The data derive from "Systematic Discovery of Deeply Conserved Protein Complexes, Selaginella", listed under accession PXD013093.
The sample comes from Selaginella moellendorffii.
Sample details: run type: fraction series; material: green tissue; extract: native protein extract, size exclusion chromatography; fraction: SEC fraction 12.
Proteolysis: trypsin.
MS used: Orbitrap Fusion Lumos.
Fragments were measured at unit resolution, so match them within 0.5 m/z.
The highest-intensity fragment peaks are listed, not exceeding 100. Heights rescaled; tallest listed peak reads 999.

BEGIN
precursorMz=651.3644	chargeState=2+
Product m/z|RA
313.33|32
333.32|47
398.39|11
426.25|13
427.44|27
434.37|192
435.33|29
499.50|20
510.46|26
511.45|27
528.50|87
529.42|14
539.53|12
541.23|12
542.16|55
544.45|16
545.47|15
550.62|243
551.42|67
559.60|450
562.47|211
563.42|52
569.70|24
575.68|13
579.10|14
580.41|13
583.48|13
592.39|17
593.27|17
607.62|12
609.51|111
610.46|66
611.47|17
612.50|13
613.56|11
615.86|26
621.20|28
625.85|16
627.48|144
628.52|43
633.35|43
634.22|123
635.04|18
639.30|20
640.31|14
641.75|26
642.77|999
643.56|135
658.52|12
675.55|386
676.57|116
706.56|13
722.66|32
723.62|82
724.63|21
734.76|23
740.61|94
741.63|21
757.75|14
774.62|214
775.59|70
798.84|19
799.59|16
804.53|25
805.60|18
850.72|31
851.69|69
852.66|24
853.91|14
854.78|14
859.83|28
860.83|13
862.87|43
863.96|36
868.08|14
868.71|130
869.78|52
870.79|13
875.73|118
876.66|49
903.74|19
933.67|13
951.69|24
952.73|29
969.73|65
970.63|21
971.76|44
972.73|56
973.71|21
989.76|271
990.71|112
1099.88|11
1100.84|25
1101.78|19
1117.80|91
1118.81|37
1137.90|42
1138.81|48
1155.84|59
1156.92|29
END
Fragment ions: {"y2 +WK": 333.32, "y3 +T": 434.37, "y4 +Q": 562.47, "y5 +L": 675.55, "y6 +V": 774.62, "y7 +T": 875.73, "y8 +N": 989.76, "y9 +Q": 1117.80, "y9^2": 559.60, "b3 +ALQ": 313.33, "b4 +N": 427.44, "b5 +T": 528.50, "b6 +V": 627.48, "b7 +L": 740.61, "b8 +Q": 868.71, "b9 +T": 969.73, "b10 +W": 1155.84, "y8-H2O": 971.76, "y8-NH3": 972.73, "y9-NH3": 1100.84, "y9-H2O^2": 550.62, "b5-H2O": 510.46, "b5-NH3": 511.45, "b6-H2O": 609.51, "b7-H2O": 722.66, "b7-NH3": 723.62, "b8-H2O": 850.72, "b8-NH3": 851.69, "b9-H2O": 951.69, "b9-NH3": 952.73, "b10-NH3": 1138.81, "precursor-H2O^2": 642.77, "y3 iso1": 435.33, "b5 iso1": 529.42, "y4 iso1": 563.42, "b6 iso1": 628.52, "y5 iso1": 676.57, "b7-NH3 iso1": 724.63, "b7 iso1": 741.63, "y6 iso1": 775.59, "b8-NH3 iso1": 852.66, "b8 iso1": 869.78, "y7 iso1": 876.66, "b9 iso1": 970.63, "y8-NH3 iso1": 973.71, "y8 iso1": 990.71, "y9-NH3 iso1": 1101.78, "y9 iso1": 1118.81, "b10 iso1": 1156.92}
First choice: ALQNTVLQTWK
Posterior probability: 99%
Modifications: none
Monoisotopic mass: 1300.7139 Da
Bonds covered: 9 of 10
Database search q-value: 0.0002
From protein: Fructose-bisphosphate aldolase (SELMODRAFT_227983, D8RHD1)
Location: 332-342
Protein's organism: Selaginella moellendorffii
Neutral mass: 1300.714 Da